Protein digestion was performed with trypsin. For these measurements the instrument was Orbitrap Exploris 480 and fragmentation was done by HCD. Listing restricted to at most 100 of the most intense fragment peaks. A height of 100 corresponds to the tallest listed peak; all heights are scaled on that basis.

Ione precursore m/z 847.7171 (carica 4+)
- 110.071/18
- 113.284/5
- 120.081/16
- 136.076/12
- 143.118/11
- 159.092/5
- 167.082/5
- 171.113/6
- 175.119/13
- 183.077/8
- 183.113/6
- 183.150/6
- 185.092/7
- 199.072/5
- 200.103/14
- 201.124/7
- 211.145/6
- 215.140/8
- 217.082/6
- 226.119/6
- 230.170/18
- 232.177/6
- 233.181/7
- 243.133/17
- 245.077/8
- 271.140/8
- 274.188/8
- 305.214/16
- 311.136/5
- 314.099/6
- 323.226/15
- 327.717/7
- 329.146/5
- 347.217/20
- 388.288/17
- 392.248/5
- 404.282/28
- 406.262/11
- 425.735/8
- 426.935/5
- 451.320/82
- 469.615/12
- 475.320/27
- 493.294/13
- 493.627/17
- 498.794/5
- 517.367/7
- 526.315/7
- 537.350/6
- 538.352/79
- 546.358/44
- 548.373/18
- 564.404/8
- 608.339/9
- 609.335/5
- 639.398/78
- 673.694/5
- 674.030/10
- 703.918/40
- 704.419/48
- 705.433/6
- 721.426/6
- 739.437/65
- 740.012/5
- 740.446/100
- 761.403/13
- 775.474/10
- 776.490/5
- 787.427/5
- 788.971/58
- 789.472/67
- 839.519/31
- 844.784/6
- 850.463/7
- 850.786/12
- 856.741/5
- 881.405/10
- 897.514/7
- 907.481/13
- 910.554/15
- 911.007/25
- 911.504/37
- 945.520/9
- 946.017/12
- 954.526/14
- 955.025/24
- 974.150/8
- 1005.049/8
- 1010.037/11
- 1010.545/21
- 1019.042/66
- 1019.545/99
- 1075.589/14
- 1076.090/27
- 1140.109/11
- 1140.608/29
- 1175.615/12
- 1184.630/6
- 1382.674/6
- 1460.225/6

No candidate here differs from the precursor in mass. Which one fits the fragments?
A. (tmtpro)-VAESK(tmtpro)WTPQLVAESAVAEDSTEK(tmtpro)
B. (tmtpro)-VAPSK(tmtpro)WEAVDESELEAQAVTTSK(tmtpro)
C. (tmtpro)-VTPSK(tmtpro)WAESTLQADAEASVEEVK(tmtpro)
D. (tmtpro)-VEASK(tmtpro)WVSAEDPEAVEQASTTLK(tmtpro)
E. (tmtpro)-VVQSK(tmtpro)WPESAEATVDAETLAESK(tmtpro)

Choose B, (tmtpro)-VAPSK(tmtpro)WEAVDESELEAQAVTTSK(tmtpro). Match counts for b and y ions: 3 for A, 18 for B, 2 for C, 5 for D and 3 for E.

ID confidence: 99%
Assigned peaks: {"y_1": 451.320, "y_2": 538.352, "y_3": 639.398, "y_4": 740.446, "y_5": 839.519, "y_6": 910.554, "b_1": 404.282, "b_2": 475.320, "b_5 2+": 546.358, "b_7 2+": 703.918, "b_8 2+": 739.437, "b_9 2+": 788.971, "b_11 2+": 911.007, "b_12 2+": 954.526, "b_13 2+": 1019.042, "b_14 2+": 1075.589, "b_15 2+": 1140.109, "b_16 2+": 1175.615, "b_5-H2O 2+": 537.350, "b_12-H2O 2+": 945.520, "b_12-NH3 2+": 946.017, "b_13-H2O 2+": 1010.037, "internal AV-CO": 143.118, "internal PS-H2O": 167.082, "internal AV": 171.113, "internal VT-H2O": 183.113, "internal PS": 185.092, "internal ES-H2O": 199.072, "internal AQ": 200.103, "internal VT": 201.124, "internal EL-CO": 215.140, "internal ES": 217.082, "internal EL": 243.133, "internal DE": 245.077, "internal AQA": 271.140, "internal EAQ-H2O": 311.136, "internal EAQ": 329.146, "W immonium": 159.092, "whole tag": 305.214, "b_7 2+ 13C": 704.419, "b_9 2+ 13C": 789.472, "b_11 2+ 13C": 911.504, "b_12 2+ 13C": 955.025, "b_13-H2O 2+ 13C": 1010.545, "b_13 2+ 13C": 1019.545, "b_14 2+ 13C": 1076.090, "b_15 2+ 13C": 1140.608}